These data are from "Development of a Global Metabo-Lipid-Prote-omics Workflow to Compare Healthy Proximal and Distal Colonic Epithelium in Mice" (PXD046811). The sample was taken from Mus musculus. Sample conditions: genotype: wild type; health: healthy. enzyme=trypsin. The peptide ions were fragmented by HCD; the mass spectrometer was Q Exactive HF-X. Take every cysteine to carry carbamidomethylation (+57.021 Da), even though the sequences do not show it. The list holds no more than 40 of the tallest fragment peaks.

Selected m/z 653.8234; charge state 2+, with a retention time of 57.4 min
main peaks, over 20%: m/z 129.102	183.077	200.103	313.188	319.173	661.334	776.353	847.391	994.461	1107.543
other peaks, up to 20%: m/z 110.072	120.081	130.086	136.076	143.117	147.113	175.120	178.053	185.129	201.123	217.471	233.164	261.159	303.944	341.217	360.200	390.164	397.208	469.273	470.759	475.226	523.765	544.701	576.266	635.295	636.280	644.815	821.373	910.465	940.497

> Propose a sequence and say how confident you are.
AQIFAN(deam)SVDNAR [almost certain, 99%]

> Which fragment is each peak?
imm(F)	120.081
y1	175.120
b2-NH3	183.077
b2	200.103
internal-IF-CO	233.164
internal-IF	261.159
b3	313.188
y3	360.200
y4	475.226
precursor-H2O 2+	644.815
y6	661.334
y7	776.353
y8	847.391
y9	994.461
y10	1107.543

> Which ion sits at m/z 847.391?
What appears at m/z 847.391 is y8, namely the last 8 residues (ANSVDNAR), charge 1+.

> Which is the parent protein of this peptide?
Keratin, type I cytoskeletal 18 (Krt18, P05784), residues 131 to 142.